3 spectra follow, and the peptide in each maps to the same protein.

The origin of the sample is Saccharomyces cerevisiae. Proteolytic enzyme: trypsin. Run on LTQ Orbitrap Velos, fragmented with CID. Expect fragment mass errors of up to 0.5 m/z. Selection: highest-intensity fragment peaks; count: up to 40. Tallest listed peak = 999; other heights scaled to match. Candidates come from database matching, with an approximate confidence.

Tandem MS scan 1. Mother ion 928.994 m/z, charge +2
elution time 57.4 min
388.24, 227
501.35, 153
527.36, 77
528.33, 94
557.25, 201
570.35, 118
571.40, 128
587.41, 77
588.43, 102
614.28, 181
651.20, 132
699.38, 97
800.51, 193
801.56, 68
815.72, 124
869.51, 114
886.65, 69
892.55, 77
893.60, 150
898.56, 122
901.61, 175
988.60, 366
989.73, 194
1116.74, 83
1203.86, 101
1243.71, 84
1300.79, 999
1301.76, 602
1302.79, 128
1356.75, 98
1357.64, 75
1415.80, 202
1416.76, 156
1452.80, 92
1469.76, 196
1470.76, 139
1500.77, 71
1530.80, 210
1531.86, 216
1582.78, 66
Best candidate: INVDDPSQSTWLILQK (confidence 0.99)
Matched peaks: 388.24 y3; 501.35 y4; 800.51 y6; 901.61 y7; 988.60 y8; 1116.74 y9; 1203.86 y10; 1300.79 y11; 651.20 y11^2; 1415.80 y12; 1530.80 y13; 815.72 y14^2; 557.25 b5; 869.51 b8; 1243.71 b11; 1356.75 b12; 1469.76 b13; 1582.78 b14; 699.38 y12-H2O^2; 1452.80 b13-NH3; 801.56 y6 iso1; 989.73 y8 iso1; 1301.76 y11 iso1; 1357.64 b12 iso1; 1416.76 y12 iso1; 1470.76 b13 iso1; 1531.86 y13 iso1

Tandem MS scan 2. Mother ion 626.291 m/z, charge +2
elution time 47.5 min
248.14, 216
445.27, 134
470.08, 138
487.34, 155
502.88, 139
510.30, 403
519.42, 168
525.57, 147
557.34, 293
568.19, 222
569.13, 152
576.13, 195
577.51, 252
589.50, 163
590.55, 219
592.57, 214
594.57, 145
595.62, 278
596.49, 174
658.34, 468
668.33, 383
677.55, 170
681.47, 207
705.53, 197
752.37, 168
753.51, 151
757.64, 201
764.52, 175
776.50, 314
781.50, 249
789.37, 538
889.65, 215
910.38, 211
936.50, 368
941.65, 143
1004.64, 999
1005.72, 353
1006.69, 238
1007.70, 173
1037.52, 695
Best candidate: TLTFMTSC[Carbamidomethyl]YK (confidence 0.99)
Matched peaks: 557.34 y4; 658.34 y5; 789.37 y6; 936.50 y7; 1037.52 y8; 519.42 y8^2; 576.13 y9^2; 510.30 y8-H2O^2; 445.27 b4-H2O; 764.52 b7-H2O

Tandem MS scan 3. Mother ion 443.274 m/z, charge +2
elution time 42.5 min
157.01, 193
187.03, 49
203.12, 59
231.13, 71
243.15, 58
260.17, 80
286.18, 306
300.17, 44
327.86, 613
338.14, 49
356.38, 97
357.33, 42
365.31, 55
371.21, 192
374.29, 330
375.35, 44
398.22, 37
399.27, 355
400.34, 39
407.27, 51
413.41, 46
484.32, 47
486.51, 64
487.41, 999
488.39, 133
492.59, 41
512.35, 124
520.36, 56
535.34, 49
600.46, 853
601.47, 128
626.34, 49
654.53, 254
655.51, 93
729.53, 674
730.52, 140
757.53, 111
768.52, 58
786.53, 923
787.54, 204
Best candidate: VGEIINLK (confidence 0.99)
Matched peaks: 260.17 y2; 374.29 y3; 487.41 y4; 600.46 y5; 729.53 y6; 365.31 y6^2; 786.53 y7; 157.01 b2; 286.18 b3; 399.27 b4; 512.35 b5; 626.34 b6; 243.15 y2-NH3; 768.52 y7-H2O; 484.32 a5; 356.38 y6-H2O^2 or y3-H2O; 375.35 y3 iso1; 400.34 b4 iso1; 488.39 y4 iso1; 601.47 y5 iso1; 730.52 y6 iso1; 787.54 y7 iso1

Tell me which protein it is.
Trafficking protein particle complex II-specific subunit 120 (TRS120, Q04183).

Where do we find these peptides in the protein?
TLTFMTSCYK (447-456), INVDDPSQSTWLILQK (574-589), VGEIINLK (1184-1191).

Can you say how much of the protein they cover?
In residues: 34 of 1289, or 3%.